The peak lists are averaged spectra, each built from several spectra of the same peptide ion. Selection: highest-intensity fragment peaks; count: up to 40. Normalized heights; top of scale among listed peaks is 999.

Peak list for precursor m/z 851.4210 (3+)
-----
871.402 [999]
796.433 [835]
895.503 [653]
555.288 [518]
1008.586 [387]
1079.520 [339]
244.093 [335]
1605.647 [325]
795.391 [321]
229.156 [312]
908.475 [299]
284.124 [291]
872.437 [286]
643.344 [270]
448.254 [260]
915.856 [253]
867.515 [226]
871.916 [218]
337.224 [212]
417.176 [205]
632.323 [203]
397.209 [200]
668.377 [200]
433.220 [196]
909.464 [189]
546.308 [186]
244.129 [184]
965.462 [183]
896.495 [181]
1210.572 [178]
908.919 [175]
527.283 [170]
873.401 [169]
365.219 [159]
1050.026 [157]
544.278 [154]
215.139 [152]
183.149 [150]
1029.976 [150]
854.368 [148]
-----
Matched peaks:
- y_5, 632.323
- y_6 +Y, 795.391
- y_7 +L, 908.475
- b_5, 555.288
- b_6 +I, 668.377
- b_7 +Q, 796.433
- b_8 +V, 895.503
- b_8^2, 448.254
- b_9 +I, 1008.586
- a_8, 867.515
- b_8 13C, 896.495
- y_7 13C, 909.464
Best match: RVSPDIQVIGTC[+57.0215]GNM[+15.9949]LYNIEEK
P(correct): 90%
Monoisotopic mass: 2551.2411 Da
Cleavages seen: 8 of 21
Residues the ladder does not order: R1-D5, G10-M15, N18-K22

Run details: This sample is of Escherichia coli origin. The method of fragmentation was HCD.